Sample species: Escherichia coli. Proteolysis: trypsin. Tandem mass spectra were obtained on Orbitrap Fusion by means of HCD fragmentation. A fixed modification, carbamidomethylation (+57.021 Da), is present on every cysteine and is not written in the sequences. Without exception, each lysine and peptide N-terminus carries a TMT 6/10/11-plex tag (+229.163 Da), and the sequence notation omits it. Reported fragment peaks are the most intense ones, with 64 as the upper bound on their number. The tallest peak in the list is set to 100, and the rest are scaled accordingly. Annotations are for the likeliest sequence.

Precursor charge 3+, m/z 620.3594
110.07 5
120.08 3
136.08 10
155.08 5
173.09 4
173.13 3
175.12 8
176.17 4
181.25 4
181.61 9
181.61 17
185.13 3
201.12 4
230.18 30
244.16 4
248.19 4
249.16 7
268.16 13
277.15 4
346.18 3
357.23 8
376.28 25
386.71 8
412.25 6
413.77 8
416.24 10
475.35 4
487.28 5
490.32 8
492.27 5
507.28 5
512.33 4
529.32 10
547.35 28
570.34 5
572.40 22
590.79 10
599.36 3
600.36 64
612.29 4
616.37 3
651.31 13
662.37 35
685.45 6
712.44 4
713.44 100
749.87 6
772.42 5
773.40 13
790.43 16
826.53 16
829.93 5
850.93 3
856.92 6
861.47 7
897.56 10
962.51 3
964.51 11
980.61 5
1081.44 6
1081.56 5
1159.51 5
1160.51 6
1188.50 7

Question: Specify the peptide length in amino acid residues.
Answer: 14 residues in total.

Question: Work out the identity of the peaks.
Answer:
376.28 y1 +K
490.32 y2 +N
547.35 y3 +G
662.37 y4 +N[Deamidated]
790.43 y5 +Q
861.47 y6 +A
962.51 y7 +T
416.24 b2 +AD
529.32 b3 +I
600.36 b4 +A
713.44 b5 +I
826.53 b6 +I
897.56 b7 +A
773.40 y5-NH3
980.61 b8-H2O
685.45 a5
155.08 int AT-H2O
173.09 int AT

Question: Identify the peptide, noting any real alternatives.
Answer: ADIAIIATAQN[Deamidated]GNK (prob. 99%)

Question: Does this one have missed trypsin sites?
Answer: Missed cleavages: none.